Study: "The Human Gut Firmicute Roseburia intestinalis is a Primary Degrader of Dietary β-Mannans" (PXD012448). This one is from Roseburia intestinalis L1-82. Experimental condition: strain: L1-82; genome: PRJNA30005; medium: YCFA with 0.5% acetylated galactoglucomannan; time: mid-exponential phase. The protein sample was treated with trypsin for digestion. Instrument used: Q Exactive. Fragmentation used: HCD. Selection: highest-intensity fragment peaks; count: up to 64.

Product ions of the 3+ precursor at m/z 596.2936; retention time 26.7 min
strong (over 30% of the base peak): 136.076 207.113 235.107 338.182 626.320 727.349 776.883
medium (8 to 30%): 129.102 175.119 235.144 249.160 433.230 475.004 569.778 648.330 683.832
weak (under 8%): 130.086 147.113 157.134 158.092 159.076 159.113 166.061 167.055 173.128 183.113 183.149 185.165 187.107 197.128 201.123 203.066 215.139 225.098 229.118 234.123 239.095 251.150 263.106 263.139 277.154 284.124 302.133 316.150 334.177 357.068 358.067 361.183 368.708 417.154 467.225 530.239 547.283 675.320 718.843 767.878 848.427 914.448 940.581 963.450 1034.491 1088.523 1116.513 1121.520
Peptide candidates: {"AYVSDLSADEIREYR": "near certain, 99%"}
Chemical formula: C77H119N21O28
Calculated monoisotopic mass: 1785.8533 Da
Error: +3.1 ppm
Share of listed intensity explained: 82%
Backbone bonds with an ion: 10 of 14
Species: Roseburia intestinalis
Precursor neutral mass: 1785.859 Da
Assigned peaks: 136.076 is imm Y; 158.092 is y1-17; 159.076 is int SA; 159.113 is int VS-28; 173.128 is int LS-28; 175.119 is y1; 183.113 is int LS-18; 187.107 is int VS; 201.123 is int LS; 203.066 is int SD; 207.113 is a2; 229.118 is int DL; 235.107 is b2; 235.144 is int YV-28; 263.139 is int YV; 284.124 is int VSD-18; 302.133 is int VSD; 316.150 is int SDL; 334.177 is b3; 338.182 is y2; 368.708 is y5^2+; 433.230 is y6^2+; 467.225 is y3; 569.778 is y9^2+; 626.320 is y10^2+; 675.320 is y11-17^2+; 683.832 is y11^2+; 727.349 is y12^2+; 767.878 is y13-18^2+; 776.883 is y13^2+; 848.427 is y6-17; 963.450 is y7-17; 1034.491 is y8-17; 1121.520 is y9-17